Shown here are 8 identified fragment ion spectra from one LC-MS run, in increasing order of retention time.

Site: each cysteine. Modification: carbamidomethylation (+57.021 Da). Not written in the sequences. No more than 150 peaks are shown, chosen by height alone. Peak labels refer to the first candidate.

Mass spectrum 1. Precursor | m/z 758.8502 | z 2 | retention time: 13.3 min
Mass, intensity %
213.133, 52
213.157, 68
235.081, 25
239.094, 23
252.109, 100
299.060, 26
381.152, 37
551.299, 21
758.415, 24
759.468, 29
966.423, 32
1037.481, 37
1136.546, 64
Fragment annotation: 235.081 (b2-NH3), 252.109 (b2), 381.152 (b3), 551.299 (y5), 966.423 (y9), 1037.481 (y10), 1136.546 (y11)
Best hit: NHEVANADDAHAPR
Confidence in the match: 90%
Elemental formula: C61H93N23O23
Monoisotopic mass: 1515.6815 Da
Mass error: +2.9 ppm
Backbone bonds with an ion: 5 of 13

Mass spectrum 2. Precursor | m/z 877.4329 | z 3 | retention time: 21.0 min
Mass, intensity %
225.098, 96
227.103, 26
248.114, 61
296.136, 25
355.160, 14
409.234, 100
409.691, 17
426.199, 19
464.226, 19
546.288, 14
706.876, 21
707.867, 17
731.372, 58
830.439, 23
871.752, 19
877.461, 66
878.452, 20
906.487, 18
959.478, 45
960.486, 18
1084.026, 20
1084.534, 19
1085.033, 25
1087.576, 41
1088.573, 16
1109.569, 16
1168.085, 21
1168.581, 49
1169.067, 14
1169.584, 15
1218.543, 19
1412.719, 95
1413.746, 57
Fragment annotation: 225.098 (b2), 227.103 (internal PE), 296.136 (b3), 355.160 (internal PQE), 409.234 (y3), 409.691 (b8^2), 426.199 (internal APQE), 464.226 (b5), 546.288 (y4), 706.876 (y12^2), 731.372 (y6), 830.439 (y7), 871.752 (p-NH3^3), 959.478 (y8), 960.486 (y8 M+1), 1084.026 (y20^2), 1084.534 (y20^2 M+1), 1085.033 (y20^2 M+2), 1087.576 (y9), 1088.573 (y9 M+1), 1168.085 (y22^2), 1168.581 (y22^2 M+1), 1218.543 (b13), 1412.719 (y12)
Best hit: HSAPAPQEASNGAPEVKEVNAHPHR
Confidence in the match: 90%
Elemental formula: C111H172N38O37
Monoisotopic mass: 2629.2746 Da
Mass error: +0.9 ppm
Backbone bonds with an ion: 11 of 24

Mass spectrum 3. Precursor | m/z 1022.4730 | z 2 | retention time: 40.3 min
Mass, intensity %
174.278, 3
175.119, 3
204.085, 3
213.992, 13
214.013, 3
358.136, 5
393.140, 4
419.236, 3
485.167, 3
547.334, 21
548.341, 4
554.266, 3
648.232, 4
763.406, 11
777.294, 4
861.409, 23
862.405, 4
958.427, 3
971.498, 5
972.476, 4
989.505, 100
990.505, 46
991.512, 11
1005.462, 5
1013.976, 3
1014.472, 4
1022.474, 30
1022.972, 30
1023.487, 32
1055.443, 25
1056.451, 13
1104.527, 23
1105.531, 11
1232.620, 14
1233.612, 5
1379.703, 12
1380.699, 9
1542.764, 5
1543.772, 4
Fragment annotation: 358.136 (internal QND), 393.140 (internal NDY), 485.167 (b5-NH3), 547.334 (y4), 548.341 (y4 M+1), 648.232 (b6-NH3), 763.406 (y6), 971.498 (y8-H2O), 972.476 (y8-NH3), 989.505 (y8), 990.505 (y8 M+1), 991.512 (y8 M+2), 1013.976 (p-NH3^2), 1014.472 (p-NH3^2 M+1), 1022.474 (p^2), 1022.972 (p^2 M+1), 1055.443 (b9), 1056.451 (b9 M+1), 1104.527 (y9), 1105.531 (y9 M+1), 1232.620 (y10), 1379.703 (y11), 1380.699 (y11 M+1), 1542.764 (y12), 1543.772 (y12 M+1)
Best hit: GSQNDYFKDPESEPFRK
Confidence in the match: 90%
Elemental formula: C90H130N24O31
Monoisotopic mass: 2042.9334 Da
Mass error: -0.9 ppm
Backbone bonds with an ion: 7 of 16

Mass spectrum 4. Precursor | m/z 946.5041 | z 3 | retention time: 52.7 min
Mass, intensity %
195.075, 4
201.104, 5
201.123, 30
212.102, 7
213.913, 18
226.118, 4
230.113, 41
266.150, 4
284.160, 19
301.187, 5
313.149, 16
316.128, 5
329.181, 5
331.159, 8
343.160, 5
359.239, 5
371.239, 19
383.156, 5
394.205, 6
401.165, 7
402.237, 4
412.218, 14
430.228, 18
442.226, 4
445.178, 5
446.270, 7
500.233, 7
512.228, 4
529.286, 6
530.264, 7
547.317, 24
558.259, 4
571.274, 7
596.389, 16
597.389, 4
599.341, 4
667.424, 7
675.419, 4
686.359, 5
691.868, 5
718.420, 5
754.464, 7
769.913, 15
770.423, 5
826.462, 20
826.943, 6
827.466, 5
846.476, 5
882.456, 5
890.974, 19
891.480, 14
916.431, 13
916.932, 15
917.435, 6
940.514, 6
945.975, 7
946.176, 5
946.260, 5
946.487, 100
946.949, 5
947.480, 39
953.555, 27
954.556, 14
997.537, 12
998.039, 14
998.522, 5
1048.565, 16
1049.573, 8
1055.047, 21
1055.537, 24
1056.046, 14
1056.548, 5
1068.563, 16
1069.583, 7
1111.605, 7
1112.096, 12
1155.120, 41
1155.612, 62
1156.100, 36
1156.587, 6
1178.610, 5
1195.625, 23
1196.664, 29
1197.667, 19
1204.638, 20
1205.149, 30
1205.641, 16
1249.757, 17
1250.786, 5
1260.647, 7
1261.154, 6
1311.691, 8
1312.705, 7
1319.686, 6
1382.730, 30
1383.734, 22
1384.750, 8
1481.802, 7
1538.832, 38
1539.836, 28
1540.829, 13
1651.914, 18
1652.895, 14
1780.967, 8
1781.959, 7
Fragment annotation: 201.123 (b2), 212.102 (internal TQ-H2O), 230.113 (internal TQ), 284.160 (b3-H2O), 313.149 (internal TTQ-H2O), 329.181 (internal TQV), 331.159 (internal TTQ), 343.160 (internal LDN), 371.239 (y3), 412.218 (b4-H2O), 430.228 (b4), 442.226 (internal LDNV), 596.389 (y5), 597.389 (y5 M+1), 667.424 (y6), 691.868 (y13^2), 754.464 (y7), 769.913 (y15^2), 826.462 (y16^2), 882.456 (y17-NH3^2), 890.974 (y17^2), 891.480 (y17^2 M+1), 940.514 (y18^2), 953.555 (y9), 954.556 (y9 M+1), 997.537 (y19^2), 998.039 (y19^2 M+1), 1055.047 (y20^2), 1068.563 (y10), 1111.605 (y21^2), 1155.120 (y22^2), 1155.612 (y22^2 M+1), 1195.625 (y23-H2O^2), 1196.664 (y11), 1197.667 (y11 M+1), 1204.638 (y23^2), 1205.149 (y23^2 M+1), 1205.641 (y23^2 M+2), 1311.691 (y12), 1312.705 (y12 M+1), 1382.730 (y13), 1383.734 (y13 M+1), 1481.802 (y14), 1538.832 (y15), 1539.836 (y15 M+1), 1540.829 (y15 M+2), 1651.914 (y16), 1780.967 (y17), 1781.959 (y17 M+1)
Best hit: VTTQVSLDNVEIGVADKDQASAPKPVR
Confidence in the match: 99%
Elemental formula: C121H205N35O43
Monoisotopic mass: 2836.4931 Da
Mass error: -0.9 ppm
Backbone bonds with an ion: 20 of 26

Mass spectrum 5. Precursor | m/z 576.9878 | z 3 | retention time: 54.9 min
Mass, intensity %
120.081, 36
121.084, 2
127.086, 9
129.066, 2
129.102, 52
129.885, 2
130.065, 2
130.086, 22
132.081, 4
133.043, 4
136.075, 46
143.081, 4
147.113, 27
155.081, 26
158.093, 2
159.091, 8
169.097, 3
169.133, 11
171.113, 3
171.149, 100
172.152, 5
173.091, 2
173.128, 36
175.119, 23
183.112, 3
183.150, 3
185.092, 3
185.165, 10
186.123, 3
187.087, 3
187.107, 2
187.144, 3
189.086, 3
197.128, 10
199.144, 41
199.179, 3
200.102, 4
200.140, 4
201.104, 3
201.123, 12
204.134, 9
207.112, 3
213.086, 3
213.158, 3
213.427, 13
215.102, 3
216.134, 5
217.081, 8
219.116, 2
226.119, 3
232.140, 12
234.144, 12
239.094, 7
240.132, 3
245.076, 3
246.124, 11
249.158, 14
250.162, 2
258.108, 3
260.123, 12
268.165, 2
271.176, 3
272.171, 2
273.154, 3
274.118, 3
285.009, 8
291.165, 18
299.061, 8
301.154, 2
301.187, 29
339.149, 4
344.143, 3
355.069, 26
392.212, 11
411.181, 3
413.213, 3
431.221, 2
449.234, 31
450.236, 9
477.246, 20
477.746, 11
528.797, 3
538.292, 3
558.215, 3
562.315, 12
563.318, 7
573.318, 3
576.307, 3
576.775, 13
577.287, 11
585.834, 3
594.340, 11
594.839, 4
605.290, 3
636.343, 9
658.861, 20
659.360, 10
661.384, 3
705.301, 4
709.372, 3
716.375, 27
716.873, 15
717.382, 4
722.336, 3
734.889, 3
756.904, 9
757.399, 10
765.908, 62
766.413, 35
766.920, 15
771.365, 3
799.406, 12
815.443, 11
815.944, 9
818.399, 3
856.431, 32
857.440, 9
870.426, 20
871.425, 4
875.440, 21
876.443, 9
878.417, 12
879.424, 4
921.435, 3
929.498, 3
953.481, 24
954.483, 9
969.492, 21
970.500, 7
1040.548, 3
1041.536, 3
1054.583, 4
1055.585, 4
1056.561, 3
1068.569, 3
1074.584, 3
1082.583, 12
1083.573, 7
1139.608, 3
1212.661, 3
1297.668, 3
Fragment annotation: 129.102 (y1-H2O), 130.086 (y1-NH3), 147.113 (y1), 171.149 (a2), 172.152 (a2 M+1), 199.144 (b2), 216.134 (y2-H2O), 234.144 (y2), 273.154 (y3-H2O), 291.165 (y3), 344.143 (internal VDE), 392.212 (y4), 431.221 (y5-H2O), 449.234 (y5), 450.236 (y5 M+1), 528.797 (y10-H2O^2), 562.315 (y6), 563.318 (y6 M+1), 585.834 (y11-NH3^2), 594.340 (y11^2), 594.839 (y11^2 M+1), 658.861 (y12^2), 659.360 (y12^2 M+1), 661.384 (y7), 716.375 (y13^2), 716.873 (y13^2 M+1), 756.904 (y14-H2O^2), 757.399 (y14-NH3^2), 765.908 (y14^2), 766.413 (y14^2 M+1), 766.920 (y14^2 M+2), 815.443 (y15^2), 815.944 (y15^2 M+1), 1068.569 (b9), 1074.584 (y10)
Best hit: VVVDELRQEVIGTGSK
Confidence in the match: 99%
Elemental formula: C74H129N21O26
Monoisotopic mass: 1727.9418 Da
Mass error: -0.1 ppm
Backbone bonds with an ion: 13 of 15

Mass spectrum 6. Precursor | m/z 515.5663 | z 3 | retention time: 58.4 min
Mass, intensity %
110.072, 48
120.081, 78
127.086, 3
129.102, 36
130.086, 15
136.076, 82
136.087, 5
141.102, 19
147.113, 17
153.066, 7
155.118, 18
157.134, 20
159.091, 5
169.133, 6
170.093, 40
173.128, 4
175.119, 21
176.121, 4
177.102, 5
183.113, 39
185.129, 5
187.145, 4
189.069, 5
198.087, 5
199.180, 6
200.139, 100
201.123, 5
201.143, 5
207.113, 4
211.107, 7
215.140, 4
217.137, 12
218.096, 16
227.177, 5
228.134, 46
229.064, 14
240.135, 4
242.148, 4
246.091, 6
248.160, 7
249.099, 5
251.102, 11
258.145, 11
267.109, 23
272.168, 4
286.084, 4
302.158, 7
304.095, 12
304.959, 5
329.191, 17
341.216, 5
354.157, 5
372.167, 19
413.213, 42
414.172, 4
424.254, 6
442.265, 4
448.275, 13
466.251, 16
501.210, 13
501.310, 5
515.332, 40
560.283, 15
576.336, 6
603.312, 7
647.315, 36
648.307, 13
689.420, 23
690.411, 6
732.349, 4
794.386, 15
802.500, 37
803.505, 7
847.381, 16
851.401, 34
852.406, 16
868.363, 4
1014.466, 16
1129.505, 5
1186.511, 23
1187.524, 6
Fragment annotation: 110.072 (H immonium), 120.081 (F immonium), 129.102 (y1-H2O), 130.086 (y1-NH3), 136.076 (Y immonium), 147.113 (y1), 189.069 (internal MG), 200.139 (a2), 201.143 (a2 M+1), 207.113 (y3^2), 211.107 (b2-NH3), 218.096 (internal NM-CO), 228.134 (b2), 246.091 (internal NM), 249.099 (internal HE-H2O), 258.145 (y2-H2O), 267.109 (internal HE), 304.095 (internal MGD), 354.157 (internal SFH-H2O), 372.167 (internal SFH), 413.213 (y3), 501.210 (internal SFHE), 560.283 (y4), 647.315 (y5), 794.386 (y6), 851.401 (y7), 852.406 (y7 M+1), 1014.466 (y8), 1129.505 (y9), 1186.511 (y10), 1187.524 (y10 M+1)
Best hit: INMGDYGFSFHEK
Confidence in the match: 99%
Elemental formula: C70H97N17O21S
Monoisotopic mass: 1543.6766 Da
Mass error: +0.3 ppm
Backbone bonds with an ion: 10 of 12
Likely also present: NILLQSITK [z=2] - 248.160 (y2), 341.216 (b3), 448.275 (y4), 576.336 (y5), 689.420 (y6), 802.500 (y7)

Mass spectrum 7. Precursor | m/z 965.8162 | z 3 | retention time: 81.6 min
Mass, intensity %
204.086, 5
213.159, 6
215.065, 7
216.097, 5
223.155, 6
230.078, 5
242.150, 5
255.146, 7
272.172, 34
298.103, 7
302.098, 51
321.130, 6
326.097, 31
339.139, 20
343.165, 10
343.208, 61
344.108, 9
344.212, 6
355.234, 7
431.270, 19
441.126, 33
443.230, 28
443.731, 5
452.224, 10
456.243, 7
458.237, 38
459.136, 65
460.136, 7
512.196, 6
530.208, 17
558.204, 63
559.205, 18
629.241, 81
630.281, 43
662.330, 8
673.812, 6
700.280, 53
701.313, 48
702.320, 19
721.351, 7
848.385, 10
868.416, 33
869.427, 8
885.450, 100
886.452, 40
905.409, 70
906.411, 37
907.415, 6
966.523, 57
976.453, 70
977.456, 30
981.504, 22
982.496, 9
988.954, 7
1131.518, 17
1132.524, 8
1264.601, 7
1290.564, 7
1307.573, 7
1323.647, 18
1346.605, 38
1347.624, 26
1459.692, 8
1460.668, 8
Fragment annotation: 321.130 (b3-H2O), 339.139 (b3), 431.270 (y3), 443.230 (y7^2), 443.731 (y7^2 M+1), 452.224 (b4), 456.243 (internal LLND), 662.330 (b12^2), 673.812 (y11^2), 721.351 (b7-H2O), 868.416 (b8), 869.427 (b8 M+1), 885.450 (y7), 886.452 (y7 M+1), 981.504 (b9), 1131.518 (y9), 1132.524 (y9 M+1), 1323.647 (b12), 1346.605 (y11), 1459.692 (y12)
Best hit: NSHLSSIELLNDLISQMDPQNDKQR
Confidence in the match: 90%
Elemental formula: C120H199N37O44S
Monoisotopic mass: 2894.4192 Da
Mass error: +2.6 ppm
Backbone bonds with an ion: 10 of 24

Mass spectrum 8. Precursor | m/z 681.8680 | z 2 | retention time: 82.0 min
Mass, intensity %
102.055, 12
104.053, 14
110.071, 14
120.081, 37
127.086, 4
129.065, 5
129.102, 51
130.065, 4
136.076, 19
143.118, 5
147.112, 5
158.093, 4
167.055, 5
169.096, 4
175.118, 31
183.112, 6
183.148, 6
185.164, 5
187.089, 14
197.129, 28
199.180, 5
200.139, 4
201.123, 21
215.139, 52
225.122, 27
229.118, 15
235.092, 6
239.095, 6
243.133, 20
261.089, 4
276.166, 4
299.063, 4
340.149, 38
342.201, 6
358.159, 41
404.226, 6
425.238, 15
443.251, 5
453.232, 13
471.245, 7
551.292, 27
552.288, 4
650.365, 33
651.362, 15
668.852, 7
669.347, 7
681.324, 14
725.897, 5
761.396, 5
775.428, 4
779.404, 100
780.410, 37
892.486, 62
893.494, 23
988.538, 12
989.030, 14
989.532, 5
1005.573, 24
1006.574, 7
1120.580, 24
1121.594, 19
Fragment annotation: 102.055 (a1), 120.081 (F immonium), 158.093 (y1-NH3), 175.118 (y1), 201.123 (internal LD-CO), 215.139 (a2), 225.122 (b2-H2O), 229.118 (internal LD), 243.133 (b2), 276.166 (y2), 340.149 (b3-H2O), 342.201 (internal LDL), 358.159 (b3), 404.226 (y3), 443.251 (a4), 453.232 (b4-H2O), 471.245 (b4), 551.292 (y4), 552.288 (y9-NH3^2), 650.365 (y5), 761.396 (y6-H2O), 779.404 (y6), 780.410 (y6 M+1), 892.486 (y7), 893.494 (y7 M+1), 988.538 (y8-NH3), 1005.573 (y8), 1006.574 (y8 M+1)
Best hit: ELDLIEVFQTR
Confidence in the match: 99%
Elemental formula: C61H99N15O20
Monoisotopic mass: 1361.7191 Da
Mass error: +1.7 ppm
Backbone bonds with an ion: 9 of 10

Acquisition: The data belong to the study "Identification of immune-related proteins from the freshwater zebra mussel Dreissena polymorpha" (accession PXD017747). The biological source of the sample is Dreissena polymorpha. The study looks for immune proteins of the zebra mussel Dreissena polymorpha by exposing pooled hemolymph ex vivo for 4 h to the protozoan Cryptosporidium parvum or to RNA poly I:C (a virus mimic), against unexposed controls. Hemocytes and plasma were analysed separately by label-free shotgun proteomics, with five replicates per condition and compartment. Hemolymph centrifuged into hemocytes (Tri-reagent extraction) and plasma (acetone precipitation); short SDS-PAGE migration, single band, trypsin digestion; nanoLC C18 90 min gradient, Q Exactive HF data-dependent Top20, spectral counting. The proteins were cleaved with trypsin. Acquired on Q Exactive HF.